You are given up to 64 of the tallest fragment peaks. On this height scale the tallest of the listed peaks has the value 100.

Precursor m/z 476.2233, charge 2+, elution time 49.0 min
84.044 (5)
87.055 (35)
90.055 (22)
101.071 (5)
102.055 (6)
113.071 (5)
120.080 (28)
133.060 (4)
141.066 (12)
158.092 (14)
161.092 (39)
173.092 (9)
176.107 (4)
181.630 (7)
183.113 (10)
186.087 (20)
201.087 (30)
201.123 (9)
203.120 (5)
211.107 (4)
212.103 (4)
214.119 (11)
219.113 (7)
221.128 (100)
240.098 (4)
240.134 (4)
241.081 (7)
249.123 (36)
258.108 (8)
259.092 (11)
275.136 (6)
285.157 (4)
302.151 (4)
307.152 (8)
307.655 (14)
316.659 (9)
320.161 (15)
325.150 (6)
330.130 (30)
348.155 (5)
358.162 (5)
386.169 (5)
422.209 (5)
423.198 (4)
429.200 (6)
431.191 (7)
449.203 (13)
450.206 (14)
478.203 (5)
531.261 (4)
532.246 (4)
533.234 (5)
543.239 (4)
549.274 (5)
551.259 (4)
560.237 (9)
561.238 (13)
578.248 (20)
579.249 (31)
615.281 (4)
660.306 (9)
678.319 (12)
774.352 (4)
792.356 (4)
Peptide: TFAEEVNAA (0.99)
PTMs: none
Formula: C41H62N10O16
Monoisotopic mass: 950.4345 Da
Error: -2.6 ppm
Backbone bonds with an ion: 7 of 8
Termini: one end was not made by the enzyme
Order not fixed by the main ion series: T1-F2
Labelled peaks:
imm(E-H2O): 84.044
imm(N): 87.055
y1: 90.055
imm(E): 102.055
imm(F): 120.080
internal NA-CO: 158.092
y2: 161.092
internal AE-CO: 173.092
internal NA: 186.087
internal AE: 201.087
internal VN: 214.119
internal FA: 219.113
a2: 221.128
internal EE-H2O: 241.081
b2: 249.123
y3-NH3: 258.108
internal EE: 259.092
y3: 275.136
internal VNA: 285.157
b3-H2O: 302.151
b3: 320.161
internal AEE: 330.130
internal FAE: 348.155
internal EEV: 358.162
internal AEEV: 429.200
b4-H2O: 431.191
b4: 449.203
b5-H2O: 560.237
b5: 578.248

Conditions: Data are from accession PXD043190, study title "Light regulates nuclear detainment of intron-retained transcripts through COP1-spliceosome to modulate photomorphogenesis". Organism: Arabidopsis thaliana. Experimental condition: genotype: DCS2 overexpression (YFP tag); treatment: immunoprecipitation bait DCS2 (YFP tag). Enzyme: trypsin. Instrument: Orbitrap Fusion; fragmentation: HCD.